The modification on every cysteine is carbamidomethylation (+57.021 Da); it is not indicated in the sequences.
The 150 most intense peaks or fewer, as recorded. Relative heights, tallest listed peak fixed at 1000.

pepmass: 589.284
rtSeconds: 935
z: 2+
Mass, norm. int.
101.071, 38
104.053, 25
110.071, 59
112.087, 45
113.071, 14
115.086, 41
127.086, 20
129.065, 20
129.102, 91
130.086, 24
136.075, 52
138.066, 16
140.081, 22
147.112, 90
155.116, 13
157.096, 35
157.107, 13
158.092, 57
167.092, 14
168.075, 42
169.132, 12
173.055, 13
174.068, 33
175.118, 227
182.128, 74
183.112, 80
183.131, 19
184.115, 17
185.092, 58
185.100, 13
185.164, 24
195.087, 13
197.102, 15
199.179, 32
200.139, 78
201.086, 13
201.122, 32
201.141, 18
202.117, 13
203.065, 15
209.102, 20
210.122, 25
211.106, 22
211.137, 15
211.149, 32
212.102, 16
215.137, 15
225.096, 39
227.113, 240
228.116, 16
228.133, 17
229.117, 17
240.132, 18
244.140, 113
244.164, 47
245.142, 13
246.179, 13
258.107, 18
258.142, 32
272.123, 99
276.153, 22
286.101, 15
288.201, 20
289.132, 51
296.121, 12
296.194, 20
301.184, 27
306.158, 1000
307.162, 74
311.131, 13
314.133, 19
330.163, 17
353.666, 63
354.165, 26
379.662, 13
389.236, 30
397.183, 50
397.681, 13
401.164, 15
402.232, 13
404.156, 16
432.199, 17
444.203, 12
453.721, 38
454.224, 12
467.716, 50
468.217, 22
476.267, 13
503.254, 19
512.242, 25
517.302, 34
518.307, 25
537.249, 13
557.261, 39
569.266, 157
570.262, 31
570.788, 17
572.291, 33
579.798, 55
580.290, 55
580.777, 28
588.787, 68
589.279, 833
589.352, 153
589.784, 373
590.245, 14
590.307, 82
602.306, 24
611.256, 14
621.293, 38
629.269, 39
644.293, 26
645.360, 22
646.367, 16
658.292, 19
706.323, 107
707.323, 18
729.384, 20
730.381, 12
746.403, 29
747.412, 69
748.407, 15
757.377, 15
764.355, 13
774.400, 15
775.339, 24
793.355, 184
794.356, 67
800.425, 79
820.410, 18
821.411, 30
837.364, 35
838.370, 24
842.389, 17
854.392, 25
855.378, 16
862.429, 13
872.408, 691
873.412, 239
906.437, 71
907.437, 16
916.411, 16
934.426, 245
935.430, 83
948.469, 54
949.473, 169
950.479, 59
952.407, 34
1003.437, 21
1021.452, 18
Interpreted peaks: 104.05 [immonium M]; 112.09 [immonium R-NH3]; 157.10 [internal-PS-CO]; 157.11 [y1-H2O]; 158.09 [y1-NH3]; 175.12 [y1]; 183.11 [internal-SI-H2O]; 184.12 [internal-SI-H2O isotope]; 185.09 [internal-PS]; 201.12 [internal-SI]; 227.11 [b2-NH3]; 228.12 [b2-NH3 isotope]; 229.12 [internal-ID]; 244.14 [b2]; 245.14 [b2 isotope]; 289.13 [y2-NH3]; 306.16 [y2]; 307.16 [y2 isotope]; 314.13 [b6-NH3 2+]; 330.16 [internal-ESI]; 401.16 [internal-PSES]; 404.16 [y3-NH3]; 467.72 [y8 2+]; 468.22 [y8 2+ isotope]; 537.25 [y9-NH3 2+]; 557.26 [b5]; 580.29 [p-H2O 2+]; 580.78 [p-NH3 2+]; 589.28 [p 2+]; 589.78 [p 2+ isotope]; 621.29 [y5]; 629.27 [internal-PSESID]; 644.29 [b6]; 729.38 [a7]; 730.38 [a7 isotope]; 757.38 [b7]; 837.36 [y7]; 838.37 [y7 isotope]; 854.39 [b8-H2O]; 855.38 [b8-NH3]; 872.41 [b8]; 873.41 [b8 isotope]; 916.41 [y8-H2O]; 934.43 [y8]; 935.43 [y8 isotope]; 1003.44 [b9]
Best hit: SRPSESIDMR
Conf.: secure
Other candidates: n/a
PTMs: none; Bonds covered: 7 of 9; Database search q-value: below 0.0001; Source protein: Caspase-3-like isoform X1 (LOC116303938, A0A6P8IR53); Position in protein: 156-165; Neutral mass: 1176.553 Da; Order not fixed by the main ion series: S1-R2, S4-E5

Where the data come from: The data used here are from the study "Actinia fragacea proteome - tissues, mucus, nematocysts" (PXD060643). The sample is from Actinia fragacea. Sample details: material: nematocysts; extract: SDT buffer protein extract, trypsin digest. Proteolytic enzyme: trypsin. The instrument was Q Exactive HF.